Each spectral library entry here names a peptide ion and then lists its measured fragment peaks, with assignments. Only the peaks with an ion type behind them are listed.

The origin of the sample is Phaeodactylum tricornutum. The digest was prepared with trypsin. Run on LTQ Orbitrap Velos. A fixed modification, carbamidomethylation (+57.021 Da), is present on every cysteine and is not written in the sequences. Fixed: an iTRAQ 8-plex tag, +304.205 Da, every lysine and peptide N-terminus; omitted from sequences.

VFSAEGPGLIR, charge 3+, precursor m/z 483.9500
102.055 / 0.148 = imm(E); 175.119 / 0.197 = y1; 278.184 / 0.487 = y5++;
288.202 / 0.207 = y2; 305.210 / 0.161 = cleaved tag; 306.694 / 0.221 = y6++;
404.277 / 0.699 = b1; 458.308 / 0.250 = y4; 477.942 / 0.075 = parent-H2O+++;
551.345 / 0.350 = b2; 555.361 / 0.591 = y5; 612.382 / 1.000 = y6;
620.366 / 0.390 = b3-H2O; 638.378 / 0.337 = b3; 709.416 / 0.450 = b4;
741.425 / 0.622 = y7; 812.459 / 0.251 = y8; 838.457 / 0.112 = b5;
895.486 / 0.090 = b6; 899.495 / 0.190 = y9
Reliability: almost certain, 99%

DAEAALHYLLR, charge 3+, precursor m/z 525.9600
102.055 / 0.132 = imm(E); 110.071 / 0.392 = imm(H); 136.076 / 0.071 = imm(Y);
143.082 / 0.169 = int. AA; 175.119 / 0.171 = y1; 185.129 / 0.067 = int. AL;
201.087 / 0.105 = int. AE; 272.123 / 0.073 = int. AEA; 288.203 / 0.068 = y2;
351.208 / 0.978 = y5++; 401.286 / 0.200 = y3; 407.749 / 0.203 = y6++;
420.235 / 0.243 = b1; 443.271 / 0.127 = y7++; 478.788 / 0.379 = y8++;
491.278 / 0.147 = b2; 506.771 / 0.522 = b7++; 519.962 / 0.179 = parent-H2O+++;
564.349 / 1.000 = y4; 578.827 / 0.158 = y10++; 588.300 / 0.173 = b8++;
620.317 / 0.554 = b3; 644.845 / 0.173 = b9++; 691.353 / 0.446 = b4;
701.409 / 0.927 = y5; 762.392 / 0.966 = b5; 814.499 / 0.242 = y6;
875.475 / 0.638 = b6; 885.536 / 0.198 = y7; 956.567 / 0.085 = y8
Reliability: almost certain, 99%

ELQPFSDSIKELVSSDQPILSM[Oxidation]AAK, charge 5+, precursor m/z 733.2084
101.071 / 0.165 = imm(Q); 242.149 / 0.078 = int. LQ; 305.211 / 0.125 = cleaved tag;
370.716 / 0.072 = y4++; 414.232 / 0.154 = y5++; 434.252 / 0.475 = b1;
451.316 / 0.587 = y1; 522.354 / 0.477 = y2; 547.337 / 0.508 = b2;
562.348 / 0.110 = int. KE; 566.830 / 0.064 = y8-H2O++; 575.841 / 0.304 = y8++;
593.391 / 0.338 = y3; 675.394 / 1.000 = b3; 740.426 / 0.178 = y4;
827.456 / 0.508 = y5; 833.956 / 0.094 = y13++; 877.489 / 0.105 = b10++;
890.492 / 0.067 = y14++; 940.540 / 0.349 = y6; 996.544 / 0.186 = y22+++;
998.558 / 0.170 = b12++; 1048.096 / 0.180 = b13++; 1150.676 / 0.240 = y8;
1256.679 / 0.062 = b17++; 1257.173 / 0.127 = b17++ isotope
Reliability: almost certain, 99%